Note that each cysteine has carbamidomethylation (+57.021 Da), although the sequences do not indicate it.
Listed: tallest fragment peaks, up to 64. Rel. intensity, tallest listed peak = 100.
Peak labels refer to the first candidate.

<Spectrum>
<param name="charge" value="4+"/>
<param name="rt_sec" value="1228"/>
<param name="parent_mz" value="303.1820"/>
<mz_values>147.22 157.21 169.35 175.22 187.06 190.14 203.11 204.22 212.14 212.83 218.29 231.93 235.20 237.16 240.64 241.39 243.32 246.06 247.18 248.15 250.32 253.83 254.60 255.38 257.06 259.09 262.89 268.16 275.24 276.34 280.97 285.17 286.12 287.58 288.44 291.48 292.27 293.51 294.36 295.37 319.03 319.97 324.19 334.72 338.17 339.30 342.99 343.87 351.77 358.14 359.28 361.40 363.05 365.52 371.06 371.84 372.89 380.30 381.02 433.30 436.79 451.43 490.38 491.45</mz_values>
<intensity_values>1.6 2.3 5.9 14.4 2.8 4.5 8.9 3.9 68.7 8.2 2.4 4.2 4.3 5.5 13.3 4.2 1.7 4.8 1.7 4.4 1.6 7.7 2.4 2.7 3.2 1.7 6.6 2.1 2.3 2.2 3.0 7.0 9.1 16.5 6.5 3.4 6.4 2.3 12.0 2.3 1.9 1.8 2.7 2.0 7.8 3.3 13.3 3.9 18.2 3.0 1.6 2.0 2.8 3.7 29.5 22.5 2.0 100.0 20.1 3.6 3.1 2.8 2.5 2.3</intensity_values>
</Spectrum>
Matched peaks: y7²⁺ at 380.30; y6²⁺ at 351.77; y5²⁺ at 287.58; y1 at 175.22; b3 at 338.17
Call: VHTLGQTAVKR
Conf.: very strong
Other contenders: nothing close
Error: -0.0 ppm
Intensity explained: 30%
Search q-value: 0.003
Protein match: Probable cytosol aminopeptidase (pepA, A0A7V9Z7X7)
Observed mass: 1208.699 Da

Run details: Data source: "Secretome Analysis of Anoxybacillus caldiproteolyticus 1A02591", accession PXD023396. The sample comes from Thermaerobacillus caldiproteolyticus. Recorded for this sample: strain: 1A02591; material: culture supernatant (secretome); medium: casein medium (0.3% casein, 0.2% yeast extract, artificial seawater, pH 7.5); time: 12 h growth at 55°C; extract: TCA/acetone precipitated proteins, trypsin digest; genome: JAEILW000000000. Protease for the digest: trypsin. Acquisition details: instrument LTQ Orbitrap Elite, fragmentation CID. Fragment tolerance: 0.5 m/z.